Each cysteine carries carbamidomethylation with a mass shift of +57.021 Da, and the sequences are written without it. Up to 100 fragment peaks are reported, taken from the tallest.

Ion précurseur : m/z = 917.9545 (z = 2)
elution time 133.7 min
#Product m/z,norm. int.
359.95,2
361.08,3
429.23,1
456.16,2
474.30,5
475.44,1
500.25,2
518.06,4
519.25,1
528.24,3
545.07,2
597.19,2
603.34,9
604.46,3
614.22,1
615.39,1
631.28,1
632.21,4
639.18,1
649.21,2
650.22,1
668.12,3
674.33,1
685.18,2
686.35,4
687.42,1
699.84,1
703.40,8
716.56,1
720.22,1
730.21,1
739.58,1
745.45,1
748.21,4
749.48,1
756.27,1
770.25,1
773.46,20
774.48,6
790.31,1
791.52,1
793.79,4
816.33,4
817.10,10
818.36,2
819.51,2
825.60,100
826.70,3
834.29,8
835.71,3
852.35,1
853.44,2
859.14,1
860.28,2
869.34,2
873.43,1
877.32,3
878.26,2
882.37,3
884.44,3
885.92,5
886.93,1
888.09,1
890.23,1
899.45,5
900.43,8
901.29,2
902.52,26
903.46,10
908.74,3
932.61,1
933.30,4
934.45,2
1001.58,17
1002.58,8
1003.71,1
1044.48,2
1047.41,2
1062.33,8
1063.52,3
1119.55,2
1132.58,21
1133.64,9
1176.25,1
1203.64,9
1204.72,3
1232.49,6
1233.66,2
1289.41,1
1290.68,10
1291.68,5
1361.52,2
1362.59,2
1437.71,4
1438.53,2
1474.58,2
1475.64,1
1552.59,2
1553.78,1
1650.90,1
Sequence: ANPDM(+15.99)SAMVEGIELTLK (99%)
PTMs: oxidation on M5; Molecular formula: C77H131N19O28S2; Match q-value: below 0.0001; From protein: Protein GrpE (grpE, Q7ABI1); Residues: 112-128; Protein's organism: Escherichia coli; Neutral mass: 1833.894 Da
Assignments:
361.08  y3
474.30  y4
475.44  y4 M+1
528.24  b5-NH3
545.07  b5
603.34  y5
604.46  y5 M+1
632.21  b6
686.35  b7-NH3
687.42  b7-NH3 M+1
703.40  b7
773.46  y7
774.48  y7 M+1
825.60  y15 2+
834.29  b8
882.37  y16 2+
884.44  y8-H2O
902.52  y8
903.46  y8 M+1
933.30  b9
934.45  b9 M+1
1001.58  y9
1002.58  y9 M+1
1062.33  b10
1063.52  b10 M+1
1132.58  y10
1133.64  y10 M+1
1203.64  y11
1204.72  y11 M+1
1232.49  b12
1233.66  b12 M+1
1290.68  y12
1291.68  y12 M+1
1361.52  b13
1362.59  b13 M+1
1437.71  y13
1438.53  y13 M+1
1474.58  b14
1475.64  b14 M+1
1552.59  y14
1553.78  y14 M+1

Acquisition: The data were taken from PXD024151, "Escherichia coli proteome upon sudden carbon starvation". This sample is of Escherichia coli origin. Sample details: material: cells. Proteolytic enzyme: trypsin. Mass spectrometer LTQ Orbitrap Elite, fragmentation CID. Expect fragment mass errors of up to 0.5 m/z.